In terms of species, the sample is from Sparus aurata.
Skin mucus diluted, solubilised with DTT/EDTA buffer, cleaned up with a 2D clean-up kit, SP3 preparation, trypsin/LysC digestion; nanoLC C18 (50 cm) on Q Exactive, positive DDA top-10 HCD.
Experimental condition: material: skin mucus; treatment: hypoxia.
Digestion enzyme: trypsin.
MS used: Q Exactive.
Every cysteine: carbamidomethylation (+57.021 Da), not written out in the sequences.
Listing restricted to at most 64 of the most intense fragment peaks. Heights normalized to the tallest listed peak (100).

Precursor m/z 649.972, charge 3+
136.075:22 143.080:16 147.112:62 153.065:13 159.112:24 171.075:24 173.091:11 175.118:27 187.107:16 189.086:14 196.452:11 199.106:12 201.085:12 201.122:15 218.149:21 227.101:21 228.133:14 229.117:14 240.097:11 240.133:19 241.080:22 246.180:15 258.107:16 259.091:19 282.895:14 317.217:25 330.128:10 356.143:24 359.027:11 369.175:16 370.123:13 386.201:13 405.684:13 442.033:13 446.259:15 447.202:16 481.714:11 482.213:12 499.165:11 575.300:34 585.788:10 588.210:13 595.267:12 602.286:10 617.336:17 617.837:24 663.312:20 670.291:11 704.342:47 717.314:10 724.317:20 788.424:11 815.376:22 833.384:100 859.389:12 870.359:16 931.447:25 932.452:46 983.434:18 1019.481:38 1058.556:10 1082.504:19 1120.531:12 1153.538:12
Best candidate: QKEPEESTSVEEEEAVK
Chance of being right: 0.98
Could also be: none found
Modifications: none; Formula: C80H130N20O36; Matched intensity: 60%; Cleavages seen: 11 of 16; Protein: Trichohyalin-like (LOC115580185, A0A671TIU8); Position in protein: 1562-1578; Protein's organism: Sparus aurata; Observed mass: 1946.894 Da; Residues the ladder does not order: Q1-E3, P4-S7
Peak assignments: {"147.112": "y1", "159.112": "y3++", "171.075": "ST-H2O internal", "173.091": "EA-CO internal", "187.107": "SV internal", "189.086": "ST internal", "199.106": "EP-CO internal", "201.085": "EA internal", "201.122": "VE-CO internal", "227.101": "EP internal", "229.117": "VE internal", "240.133": "b2-NH3", "241.080": "EE-H2O internal", "246.180": "y2", "259.091": "EE internal", "317.217": "y3", "330.128": "EEA internal", "356.143": "EPE internal", "369.175": "b3-NH3", "386.201": "b3", "405.684": "b7-H2O++", "446.259": "y4", "575.300": "y5", "595.267": "b5-NH3", "704.342": "y6", "724.317": "b6-NH3", "815.376": "y7-H2O", "833.384": "y7", "932.452": "y8", "1019.481": "y9", "1120.531": "y10"}